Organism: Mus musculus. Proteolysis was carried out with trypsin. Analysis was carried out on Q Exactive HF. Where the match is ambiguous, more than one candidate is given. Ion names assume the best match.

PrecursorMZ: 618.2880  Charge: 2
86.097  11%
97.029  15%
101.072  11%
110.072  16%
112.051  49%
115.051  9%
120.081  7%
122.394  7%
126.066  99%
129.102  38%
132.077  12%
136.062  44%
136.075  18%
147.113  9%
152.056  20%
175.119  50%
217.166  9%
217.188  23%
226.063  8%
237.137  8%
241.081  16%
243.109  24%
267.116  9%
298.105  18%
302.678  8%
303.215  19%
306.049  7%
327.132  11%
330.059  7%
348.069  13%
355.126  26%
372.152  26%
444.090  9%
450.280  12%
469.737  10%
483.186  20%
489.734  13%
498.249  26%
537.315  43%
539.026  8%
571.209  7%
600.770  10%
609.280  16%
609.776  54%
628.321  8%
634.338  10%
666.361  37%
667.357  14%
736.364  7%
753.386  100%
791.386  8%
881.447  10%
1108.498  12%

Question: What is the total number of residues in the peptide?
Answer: Residues: 11.

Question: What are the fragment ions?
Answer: immonium Q (101.072), GG internal (115.051), immonium F (120.081), y1 (175.119), b2 (241.081), GGQ internal (243.109), b3 (298.105), y2 (303.215), a4 (327.132), b4 (355.126), EGGQ internal (372.152), y3 (450.280), y8++ (469.737), b5 (483.186), y9-NH3++ (489.734), y9++ (498.249), y4 (537.315), p-H2O++ (609.280), p-NH3++ (609.776), y5 (666.361), y5 iso1 (667.357), y6-NH3 (736.364), y6 (753.386), y7 (881.447)

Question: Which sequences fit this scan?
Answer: [-17.0265]-QEGGQSESFKR
Probability correct: 0.99

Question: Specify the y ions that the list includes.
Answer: y1, y2, y3, y4, y5, y6, y7, y8 and y9.

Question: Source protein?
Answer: Probable ATP-dependent RNA helicase DDX46 (Ddx46, Q569Z5), residues 922 to 932.

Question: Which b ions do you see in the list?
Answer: b2, b3, b4 and b5.